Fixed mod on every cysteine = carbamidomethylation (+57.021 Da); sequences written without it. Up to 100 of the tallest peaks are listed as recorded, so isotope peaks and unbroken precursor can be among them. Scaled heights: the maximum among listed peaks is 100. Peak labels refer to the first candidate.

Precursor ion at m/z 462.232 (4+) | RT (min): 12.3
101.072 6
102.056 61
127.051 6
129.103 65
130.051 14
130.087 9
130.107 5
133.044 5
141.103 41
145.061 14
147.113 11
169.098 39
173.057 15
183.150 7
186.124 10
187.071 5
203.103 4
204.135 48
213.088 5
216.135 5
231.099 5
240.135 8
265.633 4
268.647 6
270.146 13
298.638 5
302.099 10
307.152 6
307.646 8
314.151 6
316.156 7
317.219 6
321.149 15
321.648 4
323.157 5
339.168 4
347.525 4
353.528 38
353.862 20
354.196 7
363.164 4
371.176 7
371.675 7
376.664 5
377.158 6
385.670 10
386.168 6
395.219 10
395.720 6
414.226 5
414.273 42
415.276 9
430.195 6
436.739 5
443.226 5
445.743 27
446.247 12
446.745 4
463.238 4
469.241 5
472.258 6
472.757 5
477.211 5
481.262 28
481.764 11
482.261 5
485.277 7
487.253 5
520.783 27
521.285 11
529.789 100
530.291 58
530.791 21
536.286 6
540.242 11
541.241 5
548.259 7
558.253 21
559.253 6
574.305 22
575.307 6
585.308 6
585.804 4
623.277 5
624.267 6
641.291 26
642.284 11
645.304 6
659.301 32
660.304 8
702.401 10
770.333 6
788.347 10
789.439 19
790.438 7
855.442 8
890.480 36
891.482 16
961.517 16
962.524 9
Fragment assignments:
- y1, 147.113
- y2, 204.135
- y3, 317.219
- y4, 414.273
- y5, 574.305
- y6, 702.401
- y7, 789.439
- y7(2+), 395.219
- y8, 890.480
- y8(2+), 445.743
- y9, 961.517
- y9(2+), 481.262
- y10(2+), 529.789
- y10(3+), 353.528
- b2, 173.057
- b3, 302.099
- b4, 430.195
- b5, 558.253
- b6, 659.301
- b7, 788.347
- b15(3+), 548.259
- y1-H2O, 129.103
- y1-NH3, 130.087
- y2-H2O, 186.124
- y8-H2O(2+), 436.739
- y9-H2O(2+), 472.258
- y10-H2O(2+), 520.783
- y11-H2O(2+), 585.308
- b5-H2O, 540.242
- b6-H2O, 641.291
- b6-H2O(2+), 321.149
- b7-H2O, 770.333
- b7-H2O(2+), 385.670
- a2, 145.061
- internal PA-CO, 141.103
- internal PA, 169.098
- internal GE, 187.071
- internal TE-CO, 203.103
- internal TE-H2O, 213.088
- internal SK, 216.135
- internal TE, 231.099
- internal PAT, 270.146
- internal CPI, 371.176
- internal GEKQ, 443.226
- internal TSKC, 477.211
- internal PATSK, 485.277
- internal EKQT, 487.253
- internal PATSKC, 645.304
- imm(Q), 101.072
- imm(E), 102.056
- imm(C(cam)), 133.044
- y1-H2O+i, 130.107
- b6-H2O(2+)+i, 321.648
- y10(3+)+i, 353.862
- y10(3+)+2i, 354.196
- y7(2+)+i, 395.720
- y4+i, 415.276
- y8(2+)+i, 446.247
- y8(2+)+2i, 446.745
- y9-H2O(2+)+i, 472.757
- y9(2+)+i, 481.764
- y9(2+)+2i, 482.261
- y10-H2O(2+)+i, 521.285
- y10(2+)+i, 530.291
- y10(2+)+2i, 530.791
- b5-H2O+i, 541.241
- b5+i, 559.253
- y5+i, 575.307
- y11-H2O(2+)+i, 585.804
- b6+i, 660.304
- y7+i, 790.438
- y8+i, 891.482
- y9+i, 962.524
Possible identities:
* DGEKQTEPATSKCPIGK (firm, 99%)
PTMs: only the fixed ones; Elemental formula: C76H128N22O29S; Source protein: Beta-defensin 22 (Defb22, Q8BVC1); Neutral mass: 1844.899 Da; Order taken from the database: D1-G2

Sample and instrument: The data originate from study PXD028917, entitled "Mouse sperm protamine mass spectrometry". The sample material stems from Mus musculus. Experimental condition: material: sperm; extract: acid-extracted protein, gel band of protamine 1 and 2. Proteins were subjected to digestion with trypsin. Run on Q Exactive.